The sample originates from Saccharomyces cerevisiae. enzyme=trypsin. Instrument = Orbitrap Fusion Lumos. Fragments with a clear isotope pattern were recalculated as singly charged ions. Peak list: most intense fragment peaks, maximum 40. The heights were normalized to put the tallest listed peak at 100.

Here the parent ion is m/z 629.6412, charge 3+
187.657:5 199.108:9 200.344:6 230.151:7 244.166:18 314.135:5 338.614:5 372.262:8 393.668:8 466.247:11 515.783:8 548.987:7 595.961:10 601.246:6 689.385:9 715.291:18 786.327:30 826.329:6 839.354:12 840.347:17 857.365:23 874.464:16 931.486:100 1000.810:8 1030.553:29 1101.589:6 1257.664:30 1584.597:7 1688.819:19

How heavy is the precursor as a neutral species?
The neutral mass is 1885.902 Da, from (m/z − 1.00728) × 3.

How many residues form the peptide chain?
It has 19 residues.

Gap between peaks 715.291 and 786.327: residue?
Here the gap is 71.036, a match for alanine (A) with its residue mass of 71.037.

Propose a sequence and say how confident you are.
TPTDDANAAVGGQDTTKPK
Confidence in the match: high

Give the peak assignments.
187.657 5 unassigned
199.108 9 b2
200.344 6 unassigned
230.151 7 internal TK
244.166 18 y2
314.135 5 internal PTD
338.614 5 unassigned
372.262 8 y3
393.668 8 unassigned
466.247 11 y9^2
515.783 8 y10^2
548.987 7 unassigned
595.961 10 y18^3
601.246 6 b6
689.385 9 y6
715.291 18 b7
786.327 30 b8
826.329 6 unassigned
839.354 12 b9-H2O
840.347 17 unassigned
857.365 23 b9
874.464 16 y8
931.486 100 y9
1000.810 8 unassigned
1030.553 29 y10
1101.589 6 y11
1257.664 30 unassigned
1584.597 7 unassigned
1688.819 19 y17